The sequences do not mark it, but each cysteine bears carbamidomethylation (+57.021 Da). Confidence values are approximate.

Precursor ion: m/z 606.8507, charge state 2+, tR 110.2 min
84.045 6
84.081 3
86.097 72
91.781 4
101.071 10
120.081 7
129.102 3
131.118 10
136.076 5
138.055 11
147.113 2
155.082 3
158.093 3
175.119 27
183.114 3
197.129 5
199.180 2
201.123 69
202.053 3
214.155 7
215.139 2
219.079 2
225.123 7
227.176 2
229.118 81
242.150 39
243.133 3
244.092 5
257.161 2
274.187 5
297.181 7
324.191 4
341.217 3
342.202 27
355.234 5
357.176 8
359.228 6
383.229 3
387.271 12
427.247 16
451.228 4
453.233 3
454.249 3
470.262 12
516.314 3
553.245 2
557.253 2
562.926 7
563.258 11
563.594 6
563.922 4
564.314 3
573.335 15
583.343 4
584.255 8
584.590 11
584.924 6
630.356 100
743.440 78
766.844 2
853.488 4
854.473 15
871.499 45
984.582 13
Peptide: DLLQLGGELVR
Confidence: 99%
Modifications: none
Theoretical neutral mass: 1211.6874 Da
Matched intensity: 83%
Bonds covered: 9 of 10
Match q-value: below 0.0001
Residues whose order the peaks leave open: D1-L2
Peak labels:
84.045 6 imm E-H2O
84.081 3 ?
86.097 72 imm L/I
91.781 4 ?
101.071 10 imm Q
120.081 7 ?
129.102 3 ?
131.118 10 ?
136.076 5 ?
138.055 11 ?
147.113 2 ?
155.082 3 ?
158.093 3 y1-NH3+
175.119 27 y1+
183.114 3 ?
197.129 5 ?
199.180 2 internal-LL-CO
201.123 69 a2+
202.053 3 ?
214.155 7 internal-LQ-CO
215.139 2 internal-EL-CO
219.079 2 ?
225.123 7 internal-EL-H2O
227.176 2 internal-LL
229.118 81 b2+
242.150 39 internal-LQ
243.133 3 internal-EL
244.092 5 internal-GGE
257.161 2 y2-NH3+
274.187 5 y2+
297.181 7 ?
324.191 4 b3-H2O+
341.217 3 ?
342.202 27 b3+
355.234 5 internal-LLQ
357.176 8 internal-LGGE
359.228 6 ?
383.229 3 ?
387.271 12 y3+
427.247 16 y8-H2O++
451.228 4 ?
453.233 3 b4-NH3+
454.249 3 ?
470.262 12 b4+
516.314 3 y4+
553.245 2 ?
557.253 2 ?
562.926 7 ?
563.258 11 ?
563.594 6 ?
563.922 4 ?
564.314 3 ?
573.335 15 y5+
583.343 4 b5+
584.255 8 ?
584.590 11 ?
584.924 6 ?
630.356 100 y6+
743.440 78 y7+
766.844 2 ?
853.488 4 y8-H2O+
854.473 15 y8-NH3+
871.499 45 y8+
984.582 13 y9+

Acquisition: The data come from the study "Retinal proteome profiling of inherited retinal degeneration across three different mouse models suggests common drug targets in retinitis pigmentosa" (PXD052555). The biological material was derived from Mus musculus. Protease used: trypsin. Fragment spectra were generated by HCD and measured on Q Exactive.